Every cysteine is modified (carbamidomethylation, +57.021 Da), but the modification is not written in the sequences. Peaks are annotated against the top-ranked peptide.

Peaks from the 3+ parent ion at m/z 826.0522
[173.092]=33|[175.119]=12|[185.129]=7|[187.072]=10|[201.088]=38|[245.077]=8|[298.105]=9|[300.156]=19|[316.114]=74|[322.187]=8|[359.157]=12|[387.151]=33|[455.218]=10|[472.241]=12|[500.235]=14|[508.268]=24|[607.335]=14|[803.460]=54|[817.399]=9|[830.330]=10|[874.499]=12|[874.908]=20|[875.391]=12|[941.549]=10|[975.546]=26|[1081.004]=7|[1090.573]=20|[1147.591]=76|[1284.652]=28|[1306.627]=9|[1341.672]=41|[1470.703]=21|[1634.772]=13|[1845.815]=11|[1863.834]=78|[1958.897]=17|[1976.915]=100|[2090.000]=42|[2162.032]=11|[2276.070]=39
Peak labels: {"y1+ +R": 175.12, "y2+ +F": 322.19, "y3+ +W": 508.27, "y4+ +V": 607.34, "y6+ +PV": 803.46, "y7+ +A": 874.50, "y8+ +T": 975.55, "y9+ +D": 1090.57, "y10+ +G": 1147.59, "y11+ +H": 1284.65, "y12+ +G": 1341.67, "y13+ +E": 1470.70, "y14++ +Y": 817.40, "y15++ +D": 874.91, "y16+ +D": 1863.83, "y17+ +L": 1976.92, "y18+ +L": 2090.00, "y20+ +DA": 2276.07, "b2+ +AE": 201.09, "b3+ +D": 316.11, "b4+ +A": 387.15, "b5+ +L": 500.24, "y16-H2O+": 1845.82, "y17-H2O+": 1958.90, "b3-H2O+": 298.11, "a2+": 173.09, "a4+": 359.16, "a5+": 472.24, "int AL": 185.13, "int DA": 187.07, "int ED": 245.08, "int DAL": 300.16}
Assignment: AEDALLDDYEGHGDTAPVVWFR
Conf.: secure
Modifications: none | Precursor error: +0.2 ppm | Matched intensity: 92% | Cleavages seen: 19 of 21 | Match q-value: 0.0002 | Measured neutral mass: 2475.135 Da | Cleavage: one end was not made by the enzyme | Order not shown by the fragments: A1-E2, P17-V18

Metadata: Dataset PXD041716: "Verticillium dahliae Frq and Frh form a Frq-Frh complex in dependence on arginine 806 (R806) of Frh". Species sampled: Verticillium dahliae JR2. Sample conditions: strain: JR2; material: mycelium; medium: simulated xylem medium; time: 2 days; extract: GFP pull-down eluate. Peptides were produced with trypsin as the protease. For these measurements the instrument was Q Exactive HF. The software merged each recognised isotope cluster into one peak at charge 1.